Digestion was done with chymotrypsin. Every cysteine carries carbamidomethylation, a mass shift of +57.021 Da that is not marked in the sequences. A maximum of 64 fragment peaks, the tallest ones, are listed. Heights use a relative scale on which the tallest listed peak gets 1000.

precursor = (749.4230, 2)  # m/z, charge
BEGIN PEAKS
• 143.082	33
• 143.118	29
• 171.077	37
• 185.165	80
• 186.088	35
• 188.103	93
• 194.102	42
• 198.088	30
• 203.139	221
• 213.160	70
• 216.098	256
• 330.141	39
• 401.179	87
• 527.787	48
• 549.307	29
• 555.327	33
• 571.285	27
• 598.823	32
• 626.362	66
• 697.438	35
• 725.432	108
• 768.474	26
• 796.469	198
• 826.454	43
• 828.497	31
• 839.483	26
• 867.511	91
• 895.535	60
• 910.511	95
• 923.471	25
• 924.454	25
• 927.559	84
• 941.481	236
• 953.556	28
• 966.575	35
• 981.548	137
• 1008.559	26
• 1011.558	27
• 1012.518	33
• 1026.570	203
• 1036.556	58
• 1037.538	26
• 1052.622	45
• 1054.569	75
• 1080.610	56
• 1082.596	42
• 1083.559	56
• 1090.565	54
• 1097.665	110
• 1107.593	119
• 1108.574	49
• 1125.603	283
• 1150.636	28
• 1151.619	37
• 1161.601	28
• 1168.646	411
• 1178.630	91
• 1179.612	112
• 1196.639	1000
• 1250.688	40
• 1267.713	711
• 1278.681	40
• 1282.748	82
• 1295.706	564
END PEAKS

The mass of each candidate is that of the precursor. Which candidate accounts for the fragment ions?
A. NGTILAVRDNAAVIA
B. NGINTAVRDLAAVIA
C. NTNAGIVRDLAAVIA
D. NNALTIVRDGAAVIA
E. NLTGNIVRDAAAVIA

C, peptide NTNAGIVRDLAAVIA. b and y ion matches: 7 for A, 12 for B, 17 for C, 7 for D and 7 for E.

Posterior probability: 0.99
Explained peaks:
y2	203.139
y8	828.497
y9	927.559
y11	1097.665
y13	1282.748
b2	216.098
b3	330.141
b4	401.179
b6	571.285
b8	826.454
b9	941.481
b10	1054.569
b10++	527.787
b11	1125.603
b12	1196.639
b12++	598.823
b13	1295.706
b2-H2O	198.088
b9-H2O	923.471
b9-NH3	924.454
b10-H2O	1036.556
b10-NH3	1037.538
b11-H2O	1107.593
b11-NH3	1108.574
b12-H2O	1178.630
b12-NH3	1179.612
b13-NH3	1278.681
a2	188.103
a10	1026.570
a12	1168.646
a13	1267.713
int(AA)	143.082
int(IV-CO)	185.165
int(NA)	186.088
int(IV)	213.160